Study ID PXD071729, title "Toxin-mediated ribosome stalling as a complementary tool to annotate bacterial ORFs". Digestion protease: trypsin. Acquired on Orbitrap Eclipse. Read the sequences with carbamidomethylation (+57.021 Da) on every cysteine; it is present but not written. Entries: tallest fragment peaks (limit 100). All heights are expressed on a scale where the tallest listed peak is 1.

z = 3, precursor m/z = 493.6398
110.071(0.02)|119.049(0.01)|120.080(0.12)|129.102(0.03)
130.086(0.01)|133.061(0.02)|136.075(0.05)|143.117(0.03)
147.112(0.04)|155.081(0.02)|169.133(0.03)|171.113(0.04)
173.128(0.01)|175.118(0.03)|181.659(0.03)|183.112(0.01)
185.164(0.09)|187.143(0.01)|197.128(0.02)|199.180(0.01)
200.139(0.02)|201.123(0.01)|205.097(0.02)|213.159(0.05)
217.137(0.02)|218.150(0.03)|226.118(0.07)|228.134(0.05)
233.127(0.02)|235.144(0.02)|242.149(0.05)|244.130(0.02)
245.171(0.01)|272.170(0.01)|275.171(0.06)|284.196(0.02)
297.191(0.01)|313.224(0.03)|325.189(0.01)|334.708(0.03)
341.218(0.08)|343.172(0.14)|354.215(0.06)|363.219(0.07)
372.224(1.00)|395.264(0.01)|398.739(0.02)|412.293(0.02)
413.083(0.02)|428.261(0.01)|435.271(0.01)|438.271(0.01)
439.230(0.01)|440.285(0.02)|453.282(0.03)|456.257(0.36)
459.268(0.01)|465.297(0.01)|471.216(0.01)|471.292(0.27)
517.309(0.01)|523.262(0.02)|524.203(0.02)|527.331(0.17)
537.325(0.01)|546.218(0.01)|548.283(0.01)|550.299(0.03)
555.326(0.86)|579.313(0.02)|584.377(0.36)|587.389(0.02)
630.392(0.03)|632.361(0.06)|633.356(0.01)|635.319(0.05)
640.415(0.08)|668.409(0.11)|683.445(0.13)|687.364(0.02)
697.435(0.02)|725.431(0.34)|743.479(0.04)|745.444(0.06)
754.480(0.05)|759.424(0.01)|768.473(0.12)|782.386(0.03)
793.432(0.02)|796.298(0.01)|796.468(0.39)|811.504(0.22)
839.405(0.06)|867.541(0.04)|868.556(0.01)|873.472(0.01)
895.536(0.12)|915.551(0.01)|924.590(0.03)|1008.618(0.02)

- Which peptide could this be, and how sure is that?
  RADLVIGAVLVPGAK [0.99]

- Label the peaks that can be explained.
  129.102 is y(1)-H2O, 130.086 is y(1)-NH3, 143.117 is internal-IG-CO, 147.112 is y(1), 155.081 is internal-PG, 169.133 is internal-VP-CO, 171.113 is internal-IG, 185.164 is internal-LV-CO, 197.128 is internal-VP, 200.139 is y(2)-H2O, 201.123 is y(2)-NH3, 213.159 is internal-LV, 218.150 is y(2), 226.118 is internal-PGA, 228.134 is internal-GAV, 242.149 is internal-IGA, 275.171 is y(3), 284.196 is internal-AVL, 325.189 is internal-VPGA, 334.708 is b(6)++, 341.218 is internal-VIGA, 343.172 is b(3), 354.215 is b(7)-H2O++, 363.219 is b(7)++, 372.224 is y(4), 398.739 is b(8)++, 428.261 is a(4), 439.230 is b(4)-NH3, 456.257 is b(4), 471.292 is y(5), 527.331 is a(5), 555.326 is b(5), 584.377 is y(6), 640.415 is a(6), 668.409 is b(6), 683.445 is y(7), 697.435 is a(7), 725.431 is b(7), 754.480 is y(8), 768.473 is a(8), 796.468 is b(8), 811.504 is y(9), 867.541 is a(9), 895.536 is b(9), 924.590 is y(10), 1008.618 is b(10)

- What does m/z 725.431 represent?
  m/z 725.431 is labelled b(7), which refers to the first 7 residues (RADLVIG), charge 1+.

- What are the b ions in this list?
  b3, b4, b5, b6, b7, b8, b9 and b10.